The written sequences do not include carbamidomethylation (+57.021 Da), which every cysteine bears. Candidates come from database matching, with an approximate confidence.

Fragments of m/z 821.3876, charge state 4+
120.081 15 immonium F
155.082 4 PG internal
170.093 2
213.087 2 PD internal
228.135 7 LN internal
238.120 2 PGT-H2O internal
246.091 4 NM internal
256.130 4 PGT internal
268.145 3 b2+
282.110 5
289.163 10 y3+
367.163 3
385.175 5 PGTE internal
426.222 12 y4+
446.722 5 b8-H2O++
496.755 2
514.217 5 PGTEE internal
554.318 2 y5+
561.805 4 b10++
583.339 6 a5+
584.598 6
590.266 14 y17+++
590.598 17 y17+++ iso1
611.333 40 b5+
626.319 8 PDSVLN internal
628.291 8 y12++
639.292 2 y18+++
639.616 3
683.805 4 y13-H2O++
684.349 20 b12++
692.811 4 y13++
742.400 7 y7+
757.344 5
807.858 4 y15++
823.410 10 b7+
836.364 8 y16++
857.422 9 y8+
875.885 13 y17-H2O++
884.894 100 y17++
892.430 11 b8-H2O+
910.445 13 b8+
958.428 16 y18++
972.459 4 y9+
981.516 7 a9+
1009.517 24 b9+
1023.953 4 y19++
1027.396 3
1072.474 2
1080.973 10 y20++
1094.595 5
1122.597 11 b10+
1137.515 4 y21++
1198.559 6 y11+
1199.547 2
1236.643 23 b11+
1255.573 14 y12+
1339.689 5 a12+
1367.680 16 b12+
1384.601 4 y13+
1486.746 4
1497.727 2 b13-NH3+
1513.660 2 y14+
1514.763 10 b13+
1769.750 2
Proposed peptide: [Gln->pyro-Glu]-QRFPVPDSVLNMFPGTEEGPEDDSTKHGGR
Estimated confidence: very high, 99%
Modifications: cyclisation to pyroglutamate on the N-terminus; Elemental formula: C141H212N40O49S; From protein: U6 snRNA phosphodiesterase 1 (USB1, Q9BQ65); Protein's organism: Homo sapiens; Measured neutral mass: 3281.521 Da

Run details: The sample was sourced from Homo sapiens. Enzyme used for proteolysis: trypsin. Fragmentation used: HCD.